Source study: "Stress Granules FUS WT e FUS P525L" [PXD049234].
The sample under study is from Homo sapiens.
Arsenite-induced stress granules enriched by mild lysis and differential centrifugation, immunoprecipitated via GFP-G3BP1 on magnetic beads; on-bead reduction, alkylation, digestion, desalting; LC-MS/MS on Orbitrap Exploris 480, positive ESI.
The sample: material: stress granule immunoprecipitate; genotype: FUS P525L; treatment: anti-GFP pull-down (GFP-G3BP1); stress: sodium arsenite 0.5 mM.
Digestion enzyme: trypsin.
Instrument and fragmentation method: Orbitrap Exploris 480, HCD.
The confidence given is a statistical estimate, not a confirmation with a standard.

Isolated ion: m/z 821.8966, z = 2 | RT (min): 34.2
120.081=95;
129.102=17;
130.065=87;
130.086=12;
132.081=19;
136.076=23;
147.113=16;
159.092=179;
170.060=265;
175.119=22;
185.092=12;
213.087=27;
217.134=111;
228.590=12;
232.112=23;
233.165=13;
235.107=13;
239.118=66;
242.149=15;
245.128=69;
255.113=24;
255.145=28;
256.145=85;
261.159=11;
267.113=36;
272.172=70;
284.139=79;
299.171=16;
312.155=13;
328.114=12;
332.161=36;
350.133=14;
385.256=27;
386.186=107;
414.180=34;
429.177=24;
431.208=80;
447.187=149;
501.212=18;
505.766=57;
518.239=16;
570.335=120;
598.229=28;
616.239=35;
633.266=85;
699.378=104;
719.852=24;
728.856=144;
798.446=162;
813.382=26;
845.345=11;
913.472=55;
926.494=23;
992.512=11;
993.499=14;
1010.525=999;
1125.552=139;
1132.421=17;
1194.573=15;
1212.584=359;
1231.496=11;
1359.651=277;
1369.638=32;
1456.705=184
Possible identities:
1. WPFSDPDVEGQLPR (very high)
Formula: C75H107N19O23
Monoisotopic mass: 1641.7787 Da
Precursor mass error: -0.0 ppm
Intensity explained: 81%
Cleavages seen: 12 of 13
Marked peaks: y9 at 1010.525; y11 at 1212.584; y12 at 1359.651; y13 at 1456.705; imm W at 159.092; y7 at 798.446; internal PFSD at 447.187; y13(2+) at 728.856; y10 at 1125.552; y5 at 570.335; internal PF-CO at 217.134; y6 at 699.378; imm F at 120.081; b5 at 633.266; a2 at 256.145; b3 at 431.208; b2 at 284.139; y2 at 272.172; internal PF at 245.128; y9(2+) at 505.766; y8 at 913.472; internal PFS at 332.161; y2-NH3 at 255.145; y3 at 385.256; internal DP at 213.087; prec-NH3(2+) at 813.382; y13-H2O(2+) at 719.852; y1 at 175.119; b4 at 518.239; internal GQL at 299.171; y11-H2O at 1194.573; internal QL at 242.149; internal FSD at 350.133; y9-NH3 at 993.499; internal PDV at 312.155; internal FS at 235.107; internal DP-CO at 185.092; internal DPD at 328.114; y9-H2O at 992.512; b7 at 845.345